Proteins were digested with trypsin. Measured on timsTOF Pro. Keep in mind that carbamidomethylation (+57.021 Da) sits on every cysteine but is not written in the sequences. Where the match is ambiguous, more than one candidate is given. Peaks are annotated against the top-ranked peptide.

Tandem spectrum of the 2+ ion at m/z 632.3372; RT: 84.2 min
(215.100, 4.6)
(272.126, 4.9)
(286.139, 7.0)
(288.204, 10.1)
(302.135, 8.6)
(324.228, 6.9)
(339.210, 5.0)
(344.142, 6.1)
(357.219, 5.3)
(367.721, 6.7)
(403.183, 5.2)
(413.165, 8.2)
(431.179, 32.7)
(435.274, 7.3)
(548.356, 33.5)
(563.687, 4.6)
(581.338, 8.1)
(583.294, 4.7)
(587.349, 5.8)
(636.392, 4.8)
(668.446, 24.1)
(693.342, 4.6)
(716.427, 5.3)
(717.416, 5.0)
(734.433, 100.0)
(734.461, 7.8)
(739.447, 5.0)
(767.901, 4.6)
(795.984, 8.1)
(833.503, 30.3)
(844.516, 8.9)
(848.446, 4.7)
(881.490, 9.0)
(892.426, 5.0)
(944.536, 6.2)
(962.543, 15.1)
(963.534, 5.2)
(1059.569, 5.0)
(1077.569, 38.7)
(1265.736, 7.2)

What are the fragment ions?
734.43 → y5
1077.57 → y8
548.36 → y4
431.18 → b4
833.50 → y6
962.54 → y7
288.20 → y2
302.14 → b3
413.17 → b4-H2O
435.27 → y3
367.72 → y5++
944.54 → y7-H2O
344.14 → VDE internal
403.18 → a4
717.42 → y5-NH3
1059.57 → y8-H2O

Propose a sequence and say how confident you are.
SVDEVWLFLR (99%)

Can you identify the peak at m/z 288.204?
Ion: y2. m/z: 288.204. Corresponds to the last 2 residues (LR), charge 1+.

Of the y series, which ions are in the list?
y2, y3, y4, y5, y6, y7 and y8.

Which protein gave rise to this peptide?
Phytanoyl-CoA dioxygenase (EDS130_LOCUS21413, A0A815D9S8, Adineta ricciae), residues 73 to 82; number of other genes with the same peptide: 1.

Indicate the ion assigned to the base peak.
The peak at m/z 734.433 belongs to y5, i.e. the last 5 residues (WLFLR), charge 1+.